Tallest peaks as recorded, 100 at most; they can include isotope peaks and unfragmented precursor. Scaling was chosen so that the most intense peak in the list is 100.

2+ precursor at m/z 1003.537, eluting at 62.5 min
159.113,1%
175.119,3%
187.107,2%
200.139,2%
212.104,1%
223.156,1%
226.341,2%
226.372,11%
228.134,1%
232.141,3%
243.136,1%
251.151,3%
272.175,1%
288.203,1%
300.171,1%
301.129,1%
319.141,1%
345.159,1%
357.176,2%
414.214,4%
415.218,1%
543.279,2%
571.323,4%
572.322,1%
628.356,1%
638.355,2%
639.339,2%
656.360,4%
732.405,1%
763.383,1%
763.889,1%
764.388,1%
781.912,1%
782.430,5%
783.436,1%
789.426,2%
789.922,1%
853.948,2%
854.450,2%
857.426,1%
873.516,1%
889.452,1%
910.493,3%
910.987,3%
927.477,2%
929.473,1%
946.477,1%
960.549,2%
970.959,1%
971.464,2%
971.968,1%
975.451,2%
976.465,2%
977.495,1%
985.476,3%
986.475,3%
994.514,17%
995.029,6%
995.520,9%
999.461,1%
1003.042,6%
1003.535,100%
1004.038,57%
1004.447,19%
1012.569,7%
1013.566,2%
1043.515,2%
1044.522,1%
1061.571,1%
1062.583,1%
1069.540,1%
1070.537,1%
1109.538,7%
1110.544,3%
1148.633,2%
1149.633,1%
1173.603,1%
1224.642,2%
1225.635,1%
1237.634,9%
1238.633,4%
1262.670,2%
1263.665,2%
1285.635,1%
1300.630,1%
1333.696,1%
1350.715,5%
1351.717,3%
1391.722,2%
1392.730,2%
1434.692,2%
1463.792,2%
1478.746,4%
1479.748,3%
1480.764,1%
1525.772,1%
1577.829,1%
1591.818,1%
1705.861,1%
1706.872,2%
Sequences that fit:
* SVLENLIKDPDKFQFGR, very strong, 99%
Chemical formula: C91H144N24O27
Calculated mass: 2005.0633 Da
Intensity explained: 69%
Bonds covered: 11 of 16
From protein: Unconventional myosin-Vb (MYO5B, Q9ULV0)
Location: 727-743
Species: Homo sapiens
Observed mass: 2005.059 Da
Residues whose order the peaks leave open: S1-V2, P10-D11, K12-F15
Fragment ions: 159.11 = a2; 175.12 = y1; 187.11 = b2; 200.14 = internal NL-CO; 228.13 = internal NL; 232.14 = y2; 243.14 = internal LE; 357.18 = internal LEN; 543.28 = b5; 638.36 = b6-H2O; 639.34 = b6-NH3; 656.36 = b6; 732.41 = y12²⁺; 763.38 = internal PDKFQF; 764.39 = internal PDKFQF isotope; 782.43 = y6; 783.44 = y6 isotope; 789.43 = y13²⁺; 789.92 = y13²⁺ isotope; 853.95 = y14²⁺; 854.45 = y14²⁺ isotope; 910.49 = y15²⁺; 910.99 = y15²⁺ isotope; 977.50 = y8-NH3; 994.51 = y8; 995.03 = p-NH3²⁺; 995.52 = y8 isotope; 1003.54 = p²⁺; 1004.04 = p²⁺ isotope; 1012.57 = b9; 1013.57 = b9 isotope; 1109.54 = y9; 1110.54 = y9 isotope; 1224.64 = b11; 1225.64 = b11 isotope; 1237.63 = y10; 1238.63 = y10 isotope; 1333.70 = y11-NH3; 1350.72 = y11; 1351.72 = y11 isotope; 1463.79 = y12; 1577.83 = y13; 1706.87 = y14

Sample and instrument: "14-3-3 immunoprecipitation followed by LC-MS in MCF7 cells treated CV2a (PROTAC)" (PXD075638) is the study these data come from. This sample is of Homo sapiens origin. Sample conditions: strain: MCF7; material: cells; extract: pan-14-3-3 immunoprecipitation. Peptides were produced with trypsin as the protease. Instrument used: Orbitrap Exploris 480. Fragmentation used: HCD.